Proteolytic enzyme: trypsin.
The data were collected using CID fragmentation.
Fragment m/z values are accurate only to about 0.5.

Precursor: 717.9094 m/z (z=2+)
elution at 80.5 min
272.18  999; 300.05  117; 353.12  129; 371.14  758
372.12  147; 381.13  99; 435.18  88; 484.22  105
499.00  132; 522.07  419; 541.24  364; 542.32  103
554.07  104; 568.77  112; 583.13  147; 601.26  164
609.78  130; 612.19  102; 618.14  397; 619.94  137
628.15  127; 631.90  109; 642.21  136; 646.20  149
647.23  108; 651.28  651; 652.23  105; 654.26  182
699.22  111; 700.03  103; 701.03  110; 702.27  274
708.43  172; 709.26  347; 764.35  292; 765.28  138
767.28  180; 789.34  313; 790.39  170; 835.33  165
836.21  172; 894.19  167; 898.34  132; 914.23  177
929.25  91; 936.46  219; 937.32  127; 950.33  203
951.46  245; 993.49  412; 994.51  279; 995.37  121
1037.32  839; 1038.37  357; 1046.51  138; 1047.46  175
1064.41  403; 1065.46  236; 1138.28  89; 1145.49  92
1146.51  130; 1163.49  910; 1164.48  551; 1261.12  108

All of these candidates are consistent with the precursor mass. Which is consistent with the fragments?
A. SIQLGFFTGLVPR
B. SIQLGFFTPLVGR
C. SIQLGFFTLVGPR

The answer is A, SIQLGFFTGLVPR.

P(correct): 99%
Fragment ions: 272.18 y2; 1163.49 b11; 371.14 y3; 1164.48 b11+i; 993.49 y9; 1064.41 b10; 618.14 y11²⁺; 541.24 y5; 789.34 y7; 994.51 y9+i; 951.46 b9; 1065.46 b10+i; 936.46 y8; 1047.46 b10-NH3; 790.39 y7+i; 646.20 b6; 372.12 y3+i; 1046.51 b10-H2O; 642.21 y6; 1146.51 b11-NH3; 353.12 y3-H2O; 937.32 y8+i; 484.22 y4; 542.32 y5+i; 1145.49 b11-H2O